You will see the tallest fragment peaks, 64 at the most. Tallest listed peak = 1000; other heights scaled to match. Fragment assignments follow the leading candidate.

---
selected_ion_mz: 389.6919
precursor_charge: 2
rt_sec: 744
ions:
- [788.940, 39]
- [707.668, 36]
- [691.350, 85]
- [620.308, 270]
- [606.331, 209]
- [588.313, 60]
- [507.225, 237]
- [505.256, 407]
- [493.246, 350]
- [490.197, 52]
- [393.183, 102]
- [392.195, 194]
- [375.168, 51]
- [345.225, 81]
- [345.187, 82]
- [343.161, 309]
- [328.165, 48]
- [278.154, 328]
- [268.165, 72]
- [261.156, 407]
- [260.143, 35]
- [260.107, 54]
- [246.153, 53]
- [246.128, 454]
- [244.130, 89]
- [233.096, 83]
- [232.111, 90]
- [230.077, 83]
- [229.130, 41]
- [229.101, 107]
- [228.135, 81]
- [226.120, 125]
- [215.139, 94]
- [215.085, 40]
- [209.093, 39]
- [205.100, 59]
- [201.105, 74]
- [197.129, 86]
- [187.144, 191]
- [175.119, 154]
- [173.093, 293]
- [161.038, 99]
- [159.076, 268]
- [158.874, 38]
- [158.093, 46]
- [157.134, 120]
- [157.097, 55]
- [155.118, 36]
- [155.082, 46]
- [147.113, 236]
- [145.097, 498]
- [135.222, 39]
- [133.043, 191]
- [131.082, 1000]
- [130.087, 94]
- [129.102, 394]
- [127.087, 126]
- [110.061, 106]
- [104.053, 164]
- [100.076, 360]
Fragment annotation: 104.053 M immonium, 129.102 y1-H2O, 130.087 y1-NH3, 131.082 a2, 147.113 y1, 159.076 b2, 260.143 y2-H2O, 278.154 y2, 343.161 internal LND, 375.168 y3-H2O, 393.183 y3, 490.197 y4-NH3, 507.225 y4, 620.308 y5, 691.350 y6
Possible sequences: {"SALNDMK": "99%"}
Calculated mass: 777.3691 Da
Cleavages seen: 6 of 6
Precursor neutral mass: 777.369 Da

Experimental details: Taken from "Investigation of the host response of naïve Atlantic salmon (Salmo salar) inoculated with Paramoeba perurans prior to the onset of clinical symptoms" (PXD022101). Sample species: Salmo salar. Sample details: material: blood serum. Digestion was done with trypsin. Measured on Q Exactive (HCD).